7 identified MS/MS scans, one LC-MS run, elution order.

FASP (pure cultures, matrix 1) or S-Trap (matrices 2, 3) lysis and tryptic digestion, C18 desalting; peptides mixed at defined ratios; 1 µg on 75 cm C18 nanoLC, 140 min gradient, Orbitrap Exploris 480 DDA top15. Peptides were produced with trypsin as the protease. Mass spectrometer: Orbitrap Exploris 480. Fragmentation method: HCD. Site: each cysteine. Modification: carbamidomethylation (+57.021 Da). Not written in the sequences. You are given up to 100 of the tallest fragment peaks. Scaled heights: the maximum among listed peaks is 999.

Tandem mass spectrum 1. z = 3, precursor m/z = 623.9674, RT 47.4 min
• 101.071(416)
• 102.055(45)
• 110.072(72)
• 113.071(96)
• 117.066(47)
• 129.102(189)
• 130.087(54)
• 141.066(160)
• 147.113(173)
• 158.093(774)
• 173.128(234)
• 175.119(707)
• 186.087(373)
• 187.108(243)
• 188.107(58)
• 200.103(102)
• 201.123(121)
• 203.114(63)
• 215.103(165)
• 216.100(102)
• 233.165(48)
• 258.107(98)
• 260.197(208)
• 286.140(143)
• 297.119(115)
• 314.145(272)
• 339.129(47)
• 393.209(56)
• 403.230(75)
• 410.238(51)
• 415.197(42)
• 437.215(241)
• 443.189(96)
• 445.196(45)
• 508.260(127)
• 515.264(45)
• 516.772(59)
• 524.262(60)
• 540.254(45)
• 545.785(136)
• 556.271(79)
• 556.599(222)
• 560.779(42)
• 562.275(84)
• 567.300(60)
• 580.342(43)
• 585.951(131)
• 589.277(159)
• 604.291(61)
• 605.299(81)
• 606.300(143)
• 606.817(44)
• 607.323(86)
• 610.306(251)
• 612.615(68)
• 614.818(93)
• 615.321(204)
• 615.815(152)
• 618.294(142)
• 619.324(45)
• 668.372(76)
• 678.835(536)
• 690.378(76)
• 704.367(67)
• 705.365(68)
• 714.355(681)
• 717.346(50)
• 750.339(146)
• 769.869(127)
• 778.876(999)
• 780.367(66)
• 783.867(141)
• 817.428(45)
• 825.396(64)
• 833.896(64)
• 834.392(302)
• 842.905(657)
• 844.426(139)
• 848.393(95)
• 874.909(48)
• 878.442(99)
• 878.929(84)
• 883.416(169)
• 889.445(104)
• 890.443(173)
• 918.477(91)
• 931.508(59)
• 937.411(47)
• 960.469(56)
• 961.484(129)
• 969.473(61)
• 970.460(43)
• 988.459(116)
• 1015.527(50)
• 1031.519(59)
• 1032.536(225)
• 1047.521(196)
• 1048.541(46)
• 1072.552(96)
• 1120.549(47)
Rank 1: NAQEAHEAIRPTDFDR (confidence 0.99)
Explained intensity: 54%
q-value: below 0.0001
Stretches of unproven order: A8-R10, P11-D13, F14-D15
Fragment annotation:
175.119 y1+
437.215 y3+
750.339 y6+
545.785 y9++
610.306 y10++
678.835 y11++
714.355 y12++
778.876 y13++
842.905 y14++
562.275 y14+++
585.951 y15+++
186.087 b2+
314.145 b3+
443.189 b4+
1120.549 b10+
560.779 b10++
717.346 b13++
848.393 b15++
1072.552 y9-H2O+
769.869 y13-H2O++
833.896 y14-H2O++
834.392 y14-NH3++
297.119 b3-NH3+
158.093 a2+
415.197 a4+
618.294 p-NH3+++
200.103 internal AQ
258.107 internal QE
101.071 imm(Q)
102.055 imm(E)
110.072 imm(H)

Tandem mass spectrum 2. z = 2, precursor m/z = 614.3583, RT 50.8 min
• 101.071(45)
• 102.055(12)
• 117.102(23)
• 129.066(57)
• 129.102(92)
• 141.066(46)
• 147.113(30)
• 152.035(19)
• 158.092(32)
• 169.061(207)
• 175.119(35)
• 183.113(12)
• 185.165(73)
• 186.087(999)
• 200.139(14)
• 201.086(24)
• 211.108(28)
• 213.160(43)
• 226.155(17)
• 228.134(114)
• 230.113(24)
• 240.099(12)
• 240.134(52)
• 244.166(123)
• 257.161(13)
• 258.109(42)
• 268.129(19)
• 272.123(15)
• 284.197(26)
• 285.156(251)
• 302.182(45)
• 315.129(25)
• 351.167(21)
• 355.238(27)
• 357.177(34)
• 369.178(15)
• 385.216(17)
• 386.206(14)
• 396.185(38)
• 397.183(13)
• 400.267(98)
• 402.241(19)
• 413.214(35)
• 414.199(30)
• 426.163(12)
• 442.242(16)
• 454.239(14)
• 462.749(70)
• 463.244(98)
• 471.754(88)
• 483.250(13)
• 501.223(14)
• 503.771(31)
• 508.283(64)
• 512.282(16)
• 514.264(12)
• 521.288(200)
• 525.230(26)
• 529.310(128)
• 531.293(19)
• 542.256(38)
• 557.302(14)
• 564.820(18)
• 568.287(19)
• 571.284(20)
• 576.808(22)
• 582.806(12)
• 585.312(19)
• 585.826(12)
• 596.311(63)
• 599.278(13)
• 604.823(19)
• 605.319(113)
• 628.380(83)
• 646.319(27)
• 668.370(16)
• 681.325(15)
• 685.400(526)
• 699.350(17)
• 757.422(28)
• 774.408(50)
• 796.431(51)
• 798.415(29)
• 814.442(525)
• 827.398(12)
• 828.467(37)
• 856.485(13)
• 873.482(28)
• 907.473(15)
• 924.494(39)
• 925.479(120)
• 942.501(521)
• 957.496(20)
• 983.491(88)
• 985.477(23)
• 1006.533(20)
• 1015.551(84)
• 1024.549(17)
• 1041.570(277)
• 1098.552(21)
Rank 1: VIAAVKDQLDR (confidence 0.90)
Explained intensity: 9%
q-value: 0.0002
Stretches of unproven order: Q8-D10
Fragment annotation:
175.119 y1+
531.293 y4+
646.319 y5+
774.408 y6+
873.482 y7+
1015.551 y9+
508.283 y9++
564.820 y10++
213.160 b2+
284.197 b3+
355.238 b4+
158.092 y1-NH3+
385.216 y3-H2O+
386.206 y3-NH3+
514.264 y4-NH3+
185.165 a2+
101.071 imm(Q)
Apparently also in the isolation window: EAAEAEGVPVTR, 2+, precursor 614.81. Ions: b2+ 201.086, b3+ 272.123, y6+ 628.380, y7+ 757.422, y9+ 957.496

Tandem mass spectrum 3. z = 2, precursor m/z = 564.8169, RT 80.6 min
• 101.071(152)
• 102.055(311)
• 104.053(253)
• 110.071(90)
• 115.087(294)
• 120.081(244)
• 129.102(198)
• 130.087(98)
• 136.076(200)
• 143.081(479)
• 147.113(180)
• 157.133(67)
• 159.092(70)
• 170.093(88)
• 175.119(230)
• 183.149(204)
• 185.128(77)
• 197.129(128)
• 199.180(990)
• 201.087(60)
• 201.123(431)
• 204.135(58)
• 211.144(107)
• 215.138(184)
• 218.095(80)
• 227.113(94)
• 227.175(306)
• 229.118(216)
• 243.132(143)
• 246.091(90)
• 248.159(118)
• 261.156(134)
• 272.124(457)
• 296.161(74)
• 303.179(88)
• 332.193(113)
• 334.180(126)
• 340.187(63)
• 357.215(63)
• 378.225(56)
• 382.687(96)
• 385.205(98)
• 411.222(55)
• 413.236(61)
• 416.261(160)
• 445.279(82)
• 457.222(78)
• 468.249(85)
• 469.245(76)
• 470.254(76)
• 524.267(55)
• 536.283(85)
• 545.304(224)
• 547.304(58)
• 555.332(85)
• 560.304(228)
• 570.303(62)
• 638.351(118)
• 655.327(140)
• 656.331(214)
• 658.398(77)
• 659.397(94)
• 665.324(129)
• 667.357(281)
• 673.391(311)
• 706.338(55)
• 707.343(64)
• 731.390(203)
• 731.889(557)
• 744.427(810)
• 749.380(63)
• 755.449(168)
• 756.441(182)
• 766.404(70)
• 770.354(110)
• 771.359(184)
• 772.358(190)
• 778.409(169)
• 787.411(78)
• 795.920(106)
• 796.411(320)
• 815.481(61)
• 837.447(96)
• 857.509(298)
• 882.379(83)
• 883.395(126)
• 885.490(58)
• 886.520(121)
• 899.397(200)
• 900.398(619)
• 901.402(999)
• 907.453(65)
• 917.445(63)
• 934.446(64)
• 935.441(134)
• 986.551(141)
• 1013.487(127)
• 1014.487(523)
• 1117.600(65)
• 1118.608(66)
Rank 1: AAEIALDLAGGK (confidence 0.99)
Explained intensity: 25%
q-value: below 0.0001
Stretches of unproven order: none
Fragment annotation:
147.113 y1+
204.135 y2+
261.156 y3+
332.193 y4+
445.279 y5+
560.304 y6+
673.391 y7+
744.427 y8+
857.509 y9+
986.551 y10+
143.081 b2+
272.124 b3+
385.205 b4+
129.102 y1-H2O+
130.087 y1-NH3+
115.087 a2+
357.215 a4+
102.055 imm(E)
Apparently also in the isolation window: VEGMRPYTPLELAGR, 3+, precursor 563.63. Ions: y1+ 175.119, b2+ 229.118, y3+ 303.179, y4+ 416.261, y5+ 545.304, b8+ 934.446

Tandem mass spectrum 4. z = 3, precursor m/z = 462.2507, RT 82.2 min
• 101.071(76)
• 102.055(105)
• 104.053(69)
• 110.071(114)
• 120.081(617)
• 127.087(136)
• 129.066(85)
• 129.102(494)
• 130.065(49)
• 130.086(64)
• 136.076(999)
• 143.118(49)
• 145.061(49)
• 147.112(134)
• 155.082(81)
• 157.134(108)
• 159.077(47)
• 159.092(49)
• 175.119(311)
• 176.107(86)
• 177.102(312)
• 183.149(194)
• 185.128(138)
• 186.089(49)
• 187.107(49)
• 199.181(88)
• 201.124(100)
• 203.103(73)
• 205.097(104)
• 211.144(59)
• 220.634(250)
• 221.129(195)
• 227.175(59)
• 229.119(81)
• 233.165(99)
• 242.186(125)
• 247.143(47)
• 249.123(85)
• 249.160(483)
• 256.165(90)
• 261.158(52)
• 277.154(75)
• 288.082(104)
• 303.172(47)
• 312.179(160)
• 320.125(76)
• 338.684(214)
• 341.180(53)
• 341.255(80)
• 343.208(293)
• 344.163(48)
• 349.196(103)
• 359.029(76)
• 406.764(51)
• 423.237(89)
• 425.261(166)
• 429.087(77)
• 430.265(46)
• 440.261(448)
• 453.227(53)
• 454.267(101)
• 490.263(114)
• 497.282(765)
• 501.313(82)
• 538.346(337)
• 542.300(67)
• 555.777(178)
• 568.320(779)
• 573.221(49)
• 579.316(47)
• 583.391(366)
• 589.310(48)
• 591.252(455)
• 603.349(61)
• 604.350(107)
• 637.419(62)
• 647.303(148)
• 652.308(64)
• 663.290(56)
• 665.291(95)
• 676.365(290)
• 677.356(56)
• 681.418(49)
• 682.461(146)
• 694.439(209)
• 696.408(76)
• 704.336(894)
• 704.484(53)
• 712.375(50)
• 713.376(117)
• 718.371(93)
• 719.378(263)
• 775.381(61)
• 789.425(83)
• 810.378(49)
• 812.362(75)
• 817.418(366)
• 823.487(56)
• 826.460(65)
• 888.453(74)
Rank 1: DGRFDLLAGPPAR (confidence 0.99)
Explained intensity: 35%
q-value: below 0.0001
Stretches of unproven order: D1-D5, P11-A12
Fragment annotation:
175.119 y1+
343.208 y3+
440.261 y4+
220.634 y4++
497.282 y5+
568.320 y6+
591.252 b5+
704.336 b6+
817.418 b7+
888.453 b8+
423.237 y4-NH3+
145.061 a2+
789.425 a7+
120.081 imm(F)

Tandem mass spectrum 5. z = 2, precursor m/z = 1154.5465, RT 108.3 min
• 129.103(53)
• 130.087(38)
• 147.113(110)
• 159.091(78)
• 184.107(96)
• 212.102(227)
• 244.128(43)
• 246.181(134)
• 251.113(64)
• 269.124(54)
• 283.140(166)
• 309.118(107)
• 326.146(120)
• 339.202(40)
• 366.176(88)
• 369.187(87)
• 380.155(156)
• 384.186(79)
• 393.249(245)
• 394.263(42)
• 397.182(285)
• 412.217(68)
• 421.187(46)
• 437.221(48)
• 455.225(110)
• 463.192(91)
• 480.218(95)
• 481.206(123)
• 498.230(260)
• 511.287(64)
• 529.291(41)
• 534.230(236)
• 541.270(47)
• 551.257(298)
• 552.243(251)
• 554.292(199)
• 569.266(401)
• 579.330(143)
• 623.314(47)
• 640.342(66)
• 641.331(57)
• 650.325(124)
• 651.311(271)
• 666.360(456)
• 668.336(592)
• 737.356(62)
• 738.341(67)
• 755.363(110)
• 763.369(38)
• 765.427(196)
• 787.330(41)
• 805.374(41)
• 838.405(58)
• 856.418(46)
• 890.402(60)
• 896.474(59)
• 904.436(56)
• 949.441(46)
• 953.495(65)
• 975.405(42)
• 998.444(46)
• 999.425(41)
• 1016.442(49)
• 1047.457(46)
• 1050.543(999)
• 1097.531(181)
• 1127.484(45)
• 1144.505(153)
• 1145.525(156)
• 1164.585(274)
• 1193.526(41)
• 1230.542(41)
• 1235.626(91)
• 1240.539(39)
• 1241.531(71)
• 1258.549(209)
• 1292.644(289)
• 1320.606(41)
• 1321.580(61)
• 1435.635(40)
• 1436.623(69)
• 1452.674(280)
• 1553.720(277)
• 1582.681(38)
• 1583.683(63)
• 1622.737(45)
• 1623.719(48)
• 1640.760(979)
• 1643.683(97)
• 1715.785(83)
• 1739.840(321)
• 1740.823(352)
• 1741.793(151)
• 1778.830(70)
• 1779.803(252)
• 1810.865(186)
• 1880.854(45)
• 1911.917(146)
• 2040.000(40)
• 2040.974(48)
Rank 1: NPGGATAVSTCGANPGMVSWFVK (confidence 0.99)
Explained intensity: 76%
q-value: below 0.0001
Stretches of unproven order: none
Fragment annotation:
147.113 y1+
246.181 y2+
393.249 y3+
579.330 y4+
666.360 y5+
765.427 y6+
896.474 y7+
953.495 y8+
1050.543 y9+
1164.585 y10+
1235.626 y11+
1292.644 y12+
1452.674 y13+
1553.720 y14+
1640.760 y15+
1810.865 y17+
1911.917 y18+
1097.531 y22++
212.102 b2+
269.124 b3+
326.146 b4+
397.182 b5+
498.230 b6+
569.266 b7+
668.336 b8+
755.363 b9+
856.418 b10+
1016.442 b11+
1144.505 b13+
1258.549 b14+
129.103 y1-H2O+
130.087 y1-NH3+
1435.635 y13-NH3+
1622.737 y15-H2O+
1623.719 y15-NH3+
251.113 b3-H2O+
309.118 b4-NH3+
380.155 b5-NH3+
480.218 b6-H2O+
481.206 b6-NH3+
551.257 b7-H2O+
552.243 b7-NH3+
650.325 b8-H2O+
651.311 b8-NH3+
737.356 b9-H2O+
738.341 b9-NH3+
838.405 b10-H2O+
998.444 b11-H2O+
999.425 b11-NH3+
1127.484 b13-NH3+
1240.539 b14-H2O+
1241.531 b14-NH3+
184.107 a2+
369.187 a5+
541.270 a7+
640.342 a8+
244.128 internal ATA
283.140 internal ANP
384.186 internal PGGAT
421.187 internal SWF
455.225 internal PGGATA
159.091 imm(W)

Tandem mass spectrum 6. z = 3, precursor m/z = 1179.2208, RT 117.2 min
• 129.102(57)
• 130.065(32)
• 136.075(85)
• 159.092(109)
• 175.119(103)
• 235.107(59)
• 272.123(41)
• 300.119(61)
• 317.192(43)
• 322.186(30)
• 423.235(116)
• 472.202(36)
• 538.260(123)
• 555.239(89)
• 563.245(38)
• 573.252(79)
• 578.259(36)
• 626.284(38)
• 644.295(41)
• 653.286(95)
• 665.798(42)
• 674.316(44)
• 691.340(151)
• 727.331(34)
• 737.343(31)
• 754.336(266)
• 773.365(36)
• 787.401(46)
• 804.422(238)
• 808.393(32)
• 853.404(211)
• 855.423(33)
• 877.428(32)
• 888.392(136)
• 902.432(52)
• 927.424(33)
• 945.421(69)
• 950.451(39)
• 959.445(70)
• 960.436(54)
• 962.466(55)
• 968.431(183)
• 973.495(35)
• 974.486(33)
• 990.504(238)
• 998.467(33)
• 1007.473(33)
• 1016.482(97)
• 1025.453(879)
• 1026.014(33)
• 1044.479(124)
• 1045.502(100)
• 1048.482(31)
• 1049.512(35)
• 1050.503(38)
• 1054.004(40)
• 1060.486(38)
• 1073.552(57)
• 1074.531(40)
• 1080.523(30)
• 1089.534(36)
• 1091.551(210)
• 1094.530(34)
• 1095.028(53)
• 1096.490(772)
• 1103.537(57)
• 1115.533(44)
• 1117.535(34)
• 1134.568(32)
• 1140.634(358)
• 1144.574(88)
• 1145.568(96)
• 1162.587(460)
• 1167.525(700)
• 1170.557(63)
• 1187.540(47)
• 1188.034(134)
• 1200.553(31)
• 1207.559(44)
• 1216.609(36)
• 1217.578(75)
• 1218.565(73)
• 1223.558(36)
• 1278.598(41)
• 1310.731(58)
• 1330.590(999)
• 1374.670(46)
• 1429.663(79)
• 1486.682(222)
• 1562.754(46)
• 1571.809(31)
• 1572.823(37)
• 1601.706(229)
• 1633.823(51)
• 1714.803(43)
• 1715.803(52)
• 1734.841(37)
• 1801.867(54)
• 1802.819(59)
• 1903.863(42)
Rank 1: LKDNGYLWTAPDSTATSLDGVYAAGDVTDDTFR (confidence 0.98)
Explained intensity: 73%
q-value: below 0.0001
Stretches of unproven order: L1-D3, N4-Y6, P11-D12, S13-T14, A15-T16
Fragment annotation:
175.119 y1+
322.186 y2+
423.235 y3+
538.260 y4+
653.286 y5+
754.336 y6+
853.404 y7+
968.431 y8+
1025.453 y9+
1096.490 y10+
1167.525 y11+
1330.590 y12+
665.798 y12++
1429.663 y13+
1486.682 y14+
1601.706 y15+
1714.803 y16+
1187.540 y23++
1060.486 y30+++
691.340 b6+
804.422 b7+
990.504 b8+
1091.551 b9+
1162.587 b10+
1374.670 b12+
1562.754 b14+
1734.841 b16+
1054.004 b20++
1103.537 b21++
674.316 b6-NH3+
787.401 b7-NH3+
1074.531 b9-NH3+
1144.574 b10-H2O+
1145.568 b10-NH3+
773.365 b14-NH3++
808.393 b15-H2O++
902.432 b17-H2O++
1016.482 b19-H2O++
1094.530 b21-H2O++
1095.028 b21-NH3++
235.107 internal YA
272.123 internal DGV
300.119 internal PDS
472.202 internal PDSTA
573.252 internal PDSTAT
136.075 imm(Y)
159.092 imm(W)
1715.803 y16+ iso1

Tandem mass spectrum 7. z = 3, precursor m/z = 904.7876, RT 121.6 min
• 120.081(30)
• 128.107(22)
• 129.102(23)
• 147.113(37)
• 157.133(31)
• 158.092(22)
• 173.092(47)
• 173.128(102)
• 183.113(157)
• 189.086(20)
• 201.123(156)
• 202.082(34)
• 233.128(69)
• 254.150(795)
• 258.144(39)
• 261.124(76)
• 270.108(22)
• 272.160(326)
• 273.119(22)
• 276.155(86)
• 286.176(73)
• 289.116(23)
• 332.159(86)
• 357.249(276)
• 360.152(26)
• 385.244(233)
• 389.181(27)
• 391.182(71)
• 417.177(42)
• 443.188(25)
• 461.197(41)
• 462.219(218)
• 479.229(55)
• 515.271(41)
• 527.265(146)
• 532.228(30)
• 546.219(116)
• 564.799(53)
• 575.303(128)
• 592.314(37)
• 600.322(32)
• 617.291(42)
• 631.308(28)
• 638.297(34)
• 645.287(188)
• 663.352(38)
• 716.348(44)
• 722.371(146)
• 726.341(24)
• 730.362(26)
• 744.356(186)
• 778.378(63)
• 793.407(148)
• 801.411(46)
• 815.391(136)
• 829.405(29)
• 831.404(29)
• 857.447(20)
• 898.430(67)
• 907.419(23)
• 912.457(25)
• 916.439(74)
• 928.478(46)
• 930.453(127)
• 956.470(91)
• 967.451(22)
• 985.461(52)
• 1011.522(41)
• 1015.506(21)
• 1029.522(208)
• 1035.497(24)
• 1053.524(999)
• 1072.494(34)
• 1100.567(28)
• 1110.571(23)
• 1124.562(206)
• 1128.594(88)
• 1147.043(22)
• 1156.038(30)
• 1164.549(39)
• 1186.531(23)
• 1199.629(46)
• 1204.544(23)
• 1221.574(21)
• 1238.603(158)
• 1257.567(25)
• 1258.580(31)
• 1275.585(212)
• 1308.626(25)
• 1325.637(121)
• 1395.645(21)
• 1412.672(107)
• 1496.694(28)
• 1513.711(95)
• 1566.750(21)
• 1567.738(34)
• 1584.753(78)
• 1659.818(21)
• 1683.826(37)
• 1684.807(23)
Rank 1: VTALPDGFEVVATSSNAPYAFIADEK (confidence 0.99)
Explained intensity: 79%
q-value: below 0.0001
Stretches of unproven order: V1-T2, P5-F8
Fragment annotation:
147.113 y1+
276.155 y2+
391.182 y3+
462.219 y4+
575.303 y5+
722.371 y6+
793.407 y7+
956.470 y8+
1053.524 y9+
527.265 y9++
1124.562 y10+
1238.603 y11+
1325.637 y12+
1412.672 y13+
1513.711 y14+
1584.753 y15+
1683.826 y16+
1164.549 y22++
201.123 b2+
272.160 b3+
385.244 b4+
801.411 b8+
930.453 b9+
1029.522 b10+
1128.594 b11+
1199.629 b12+
1659.818 b17+
129.102 y1-H2O+
258.144 y2-H2O+
1221.574 y11-NH3+
1395.645 y13-NH3+
1496.694 y14-NH3+
1566.750 y15-H2O+
1567.738 y15-NH3+
1156.038 y22-NH3++
183.113 b2-H2O+
254.150 b3-H2O+
1011.522 b10-H2O+
1110.571 b11-H2O+
173.128 a2+
357.249 a4+
173.092 internal TA
189.086 internal TS
202.082 internal SN
233.128 internal PY-CO
261.124 internal PY
270.108 internal PDG
273.119 internal SNA
286.176 internal TAL
289.116 internal SSN
332.159 internal APY
360.152 internal SSNA
417.177 internal PDGF
479.229 internal PYAF
546.219 internal PDGFE
592.314 internal PYAFI
645.287 internal PDGFEV
663.352 internal PYAFIA
120.081 imm(F)